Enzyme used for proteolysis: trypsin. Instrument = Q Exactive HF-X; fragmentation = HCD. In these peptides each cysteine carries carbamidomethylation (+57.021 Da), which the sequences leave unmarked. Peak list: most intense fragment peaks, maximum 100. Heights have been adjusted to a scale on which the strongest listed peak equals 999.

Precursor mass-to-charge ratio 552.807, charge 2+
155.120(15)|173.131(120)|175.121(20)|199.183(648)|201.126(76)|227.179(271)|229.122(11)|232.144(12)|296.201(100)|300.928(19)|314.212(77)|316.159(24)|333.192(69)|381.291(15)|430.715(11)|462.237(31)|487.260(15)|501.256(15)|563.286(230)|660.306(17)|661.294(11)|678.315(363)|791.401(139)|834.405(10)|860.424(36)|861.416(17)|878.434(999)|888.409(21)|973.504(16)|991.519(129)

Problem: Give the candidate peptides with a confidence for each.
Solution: ILSIDTETGR (confidence 99%)

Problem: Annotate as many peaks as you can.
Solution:
173.13	int. LS-CO
175.12	y1
199.18	a2
201.13	int. LS
227.18	b2
229.12	int. ID
232.14	y2
296.20	b3-H2O
314.21	b3
333.19	y3
430.72	y8-H2O 2+
462.24	y4
487.26	y9-H2O 2+
563.29	y5
660.31	y6-H2O
661.29	y6-NH3
678.32	y6
791.40	y7
860.42	y8-H2O
878.43	y8
973.50	y9-H2O
991.52	y9

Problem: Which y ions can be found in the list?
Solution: y1, y2, y3, y4, y5, y6, y7, y8 and y9.

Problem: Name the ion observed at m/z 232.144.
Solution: It is y2 at m/z 232.144: the last 2 residues (GR), charge 1+.

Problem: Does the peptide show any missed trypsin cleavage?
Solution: No.

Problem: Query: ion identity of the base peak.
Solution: m/z 878.434 = y8; the last 8 residues (SIDTETGR), charge 1+.